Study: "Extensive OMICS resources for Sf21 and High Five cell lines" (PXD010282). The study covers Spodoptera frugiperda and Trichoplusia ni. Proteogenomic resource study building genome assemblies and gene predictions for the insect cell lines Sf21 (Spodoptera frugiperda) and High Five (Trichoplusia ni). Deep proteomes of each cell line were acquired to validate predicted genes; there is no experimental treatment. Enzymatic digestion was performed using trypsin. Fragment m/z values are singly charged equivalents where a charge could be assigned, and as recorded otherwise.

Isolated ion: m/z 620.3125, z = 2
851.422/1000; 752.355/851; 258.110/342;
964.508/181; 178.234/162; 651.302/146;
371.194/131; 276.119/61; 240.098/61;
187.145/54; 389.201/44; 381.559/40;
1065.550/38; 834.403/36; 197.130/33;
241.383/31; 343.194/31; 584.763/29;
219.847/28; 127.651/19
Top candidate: SSTIVTNSSTSR
Posterior probability: 90%
Modifications: none
Calculated mass: 1238.6103 Da
Precursor mass error: +0.2 ppm
Matched intensity: 85%
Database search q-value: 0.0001
Peak assignments: 258.110 -> b3-H2O, 276.119 -> b3, 371.194 -> b4-H2O, 389.201 -> b4, 651.302 -> y6, 752.355 -> y7, 834.403 -> y8-NH3, 851.422 -> y8, 964.508 -> y9, 1065.550 -> y10